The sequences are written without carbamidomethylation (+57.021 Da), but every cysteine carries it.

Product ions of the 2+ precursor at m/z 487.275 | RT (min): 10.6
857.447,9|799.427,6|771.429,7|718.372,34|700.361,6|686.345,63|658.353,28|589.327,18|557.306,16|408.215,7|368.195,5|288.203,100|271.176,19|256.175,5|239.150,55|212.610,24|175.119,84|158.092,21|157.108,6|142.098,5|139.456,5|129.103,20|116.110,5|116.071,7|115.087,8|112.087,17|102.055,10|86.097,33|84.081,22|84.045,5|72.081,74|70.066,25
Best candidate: VREATELR
Conf.: 99%
Lower-ranked matches: none
Calculated mass: 972.5352 Da
Explained intensity: 83%
Backbone bonds with an ion: 5 of 7
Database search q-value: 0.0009
Ions assigned: 72.081 immonium V, 84.045 immonium E-H2O, 86.097 immonium L/I, 102.055 immonium E, 112.087 immonium R-NH3, 157.108 y1-H2O, 158.092 y1-NH3, 175.119 y1, 239.150 b2-NH3, 256.175 b2, 271.176 y2-NH3, 288.203 y2, 368.195 b3-NH3, 557.306 b5, 589.327 y5, 658.353 a6, 686.345 b6, 700.361 y6-H2O, 718.372 y6, 771.429 a7, 799.427 b7, 857.447 y7-NH3

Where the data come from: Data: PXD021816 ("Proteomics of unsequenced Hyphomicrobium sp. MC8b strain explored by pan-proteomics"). Derived from Hyphomicrobium sp. MC8b. The sample: strain: MC8b; material: cells; medium: mineral minimal medium; time: exponential phase; genome: PRJEB40967. Protein cleavage by trypsin. Measurements were performed with Q Exactive HF as the instrument.